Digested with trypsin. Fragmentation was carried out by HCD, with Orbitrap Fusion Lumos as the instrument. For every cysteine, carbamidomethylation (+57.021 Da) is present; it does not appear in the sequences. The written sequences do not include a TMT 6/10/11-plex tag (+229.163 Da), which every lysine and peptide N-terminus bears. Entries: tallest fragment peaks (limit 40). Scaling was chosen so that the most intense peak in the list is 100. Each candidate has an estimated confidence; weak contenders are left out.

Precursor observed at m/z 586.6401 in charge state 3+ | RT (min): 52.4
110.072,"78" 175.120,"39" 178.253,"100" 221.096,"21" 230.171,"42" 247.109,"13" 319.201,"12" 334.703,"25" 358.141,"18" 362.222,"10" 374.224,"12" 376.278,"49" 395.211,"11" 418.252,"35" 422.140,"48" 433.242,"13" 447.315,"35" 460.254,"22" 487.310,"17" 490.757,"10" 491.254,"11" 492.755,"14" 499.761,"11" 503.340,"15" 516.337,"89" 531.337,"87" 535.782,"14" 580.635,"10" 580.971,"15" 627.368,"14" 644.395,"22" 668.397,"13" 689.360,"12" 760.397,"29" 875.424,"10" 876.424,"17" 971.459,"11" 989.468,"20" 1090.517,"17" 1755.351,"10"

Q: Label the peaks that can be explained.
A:
| m/z | ion |
|---|---|
| 110.072 | Imm-H |
| 175.120 | y1 |
| 230.171 | tag ion |
| 334.703 | b4++ |
| 418.252 | b2 |
| 433.242 | b6-H2O++ |
| 460.254 | y4 |
| 490.757 | b7-H2O++ |
| 491.254 | b7-H2O++ iso1 |
| 499.761 | b7++ |
| 503.340 | a3 |
| 531.337 | b3 |
| 580.635 | precursor-H2O+++ |
| 580.971 | precursor-H2O+++ iso1 |
| 668.397 | b4 |
| 689.360 | y6 |
| 760.397 | y7 |
| 875.424 | y8 |
| 971.459 | y9-H2O |
| 989.468 | y9 |
| 1090.517 | y10 |

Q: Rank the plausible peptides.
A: STLHTNDATQAVDR
P(correct): 99%

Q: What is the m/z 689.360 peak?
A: m/z 689.360 is y6: the last 6 residues (TQAVDR), charge 1+.

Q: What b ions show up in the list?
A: b2, b3, b4 and b7.

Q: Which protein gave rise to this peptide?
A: Twitching motility protein (Dhaf_3527, B8FQ84), residues 226 to 239.